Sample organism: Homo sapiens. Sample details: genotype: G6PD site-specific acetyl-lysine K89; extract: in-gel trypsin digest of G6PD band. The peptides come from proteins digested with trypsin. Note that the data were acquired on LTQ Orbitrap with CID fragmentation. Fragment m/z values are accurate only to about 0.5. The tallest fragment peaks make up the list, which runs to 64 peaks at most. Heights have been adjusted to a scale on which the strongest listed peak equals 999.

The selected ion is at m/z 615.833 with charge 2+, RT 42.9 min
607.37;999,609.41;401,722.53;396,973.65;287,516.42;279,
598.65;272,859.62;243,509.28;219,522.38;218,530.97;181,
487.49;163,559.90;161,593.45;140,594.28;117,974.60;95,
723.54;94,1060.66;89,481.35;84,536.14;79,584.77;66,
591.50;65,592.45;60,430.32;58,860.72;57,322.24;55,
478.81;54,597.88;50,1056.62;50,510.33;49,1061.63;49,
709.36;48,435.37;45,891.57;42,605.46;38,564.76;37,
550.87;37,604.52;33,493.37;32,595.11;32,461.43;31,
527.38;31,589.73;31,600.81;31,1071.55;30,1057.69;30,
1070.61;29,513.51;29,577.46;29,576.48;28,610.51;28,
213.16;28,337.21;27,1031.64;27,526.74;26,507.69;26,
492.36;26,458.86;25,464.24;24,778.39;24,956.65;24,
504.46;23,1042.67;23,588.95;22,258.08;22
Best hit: [+57.0215]-LSNHISSLFR (very likely)
PTMs: carbamidomethylation on the N-terminus
Share of listed intensity explained: 52%
Backbone bonds with an ion: 9 of 9
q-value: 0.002
From protein: Glucose-6-phosphate 1-dehydrogenase (G6PD, P11413)
Residues: 183-192
Precursor neutral mass: 1229.651 Da
Peak annotations: 322.24 (y2) | 435.37 (y3) | 522.38 (y4) | 609.41 (y5) | 722.53 (y6) | 859.62 (y7) | 430.32 (y7^2) | 973.65 (y8) | 487.49 (y8^2) | 1060.66 (y9) | 530.97 (y9^2) | 509.28 (b4) | 709.36 (b6) | 1056.62 (b9) | 504.46 (y4-H2O) | 591.50 (y5-H2O) | 956.65 (y8-NH3) | 1042.67 (y9-H2O) | 492.36 (b4-NH3) | 605.46 (b5-NH3) | 778.39 (b7-H2O) | 891.57 (b8-H2O) | 481.35 (a4) | 510.33 (b4 iso1) | 610.51 (y5 iso1) | 723.54 (y6 iso1) | 860.72 (y7 iso1) | 974.60 (y8 iso1) | 1057.69 (b9 iso1) | 1061.63 (y9 iso1)